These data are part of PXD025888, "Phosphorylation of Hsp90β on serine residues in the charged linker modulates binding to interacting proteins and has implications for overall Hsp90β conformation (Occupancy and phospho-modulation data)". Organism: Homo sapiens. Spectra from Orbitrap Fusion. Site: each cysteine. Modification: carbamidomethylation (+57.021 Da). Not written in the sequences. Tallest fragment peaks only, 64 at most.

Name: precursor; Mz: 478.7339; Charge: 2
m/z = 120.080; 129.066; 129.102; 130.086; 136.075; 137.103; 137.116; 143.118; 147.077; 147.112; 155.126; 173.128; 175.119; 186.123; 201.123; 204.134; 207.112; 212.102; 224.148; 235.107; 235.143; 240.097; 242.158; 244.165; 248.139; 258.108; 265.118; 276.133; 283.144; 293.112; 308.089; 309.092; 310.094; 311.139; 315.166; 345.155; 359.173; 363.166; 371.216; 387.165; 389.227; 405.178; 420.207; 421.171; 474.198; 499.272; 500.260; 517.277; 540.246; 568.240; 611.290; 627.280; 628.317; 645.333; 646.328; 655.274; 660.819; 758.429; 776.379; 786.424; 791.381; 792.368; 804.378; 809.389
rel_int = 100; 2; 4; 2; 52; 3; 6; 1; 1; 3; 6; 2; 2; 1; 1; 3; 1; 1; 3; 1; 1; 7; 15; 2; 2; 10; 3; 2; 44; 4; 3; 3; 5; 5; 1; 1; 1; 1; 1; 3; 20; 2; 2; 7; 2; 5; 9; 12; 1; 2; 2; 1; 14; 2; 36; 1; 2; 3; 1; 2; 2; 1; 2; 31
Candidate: FYEQFSK[Label:13C(6)15N(2)] - near certain, 99%
PTMs: a heavy SILAC label on K7
Chemical formula: C40[13C]6H61N7[15N]2O13
Calculated mass: 955.4531 Da
Precursor mass error: +0.2 ppm
Explained intensity: 84%
Protein: Heat shock protein HSP 90-alpha (HSP90AA1, P07900)
Species: Homo sapiens
Precursor neutral mass: 955.453 Da
Labelled peaks: immonium F at 120.080, immonium Y at 136.075, y1-H2O at 137.116, y1 at 155.126, int. FS-CO at 207.112, y2-H2O at 224.148, int. FS at 235.107, int. EQ-H2O at 240.097, y2 at 242.158, int. QF-CO at 248.139, int. EQ at 258.108, int. YE-CO at 265.118, int. QF at 276.133, a2 at 283.144, int. YE at 293.112, b2 at 311.139, int. QFS-H2O at 345.155, int. QFS at 363.166, y3-H2O at 371.216, int. EQF-H2O at 387.165, y3 at 389.227, int. EQF at 405.178, int. YEQ at 421.171, y4-H2O at 499.272, y4-NH3 at 500.260, a4 at 540.246, b4 at 568.240, y5-H2O at 628.317, y5 at 646.328, y6-H2O at 791.381, y6-NH3 at 792.368, y6 at 809.389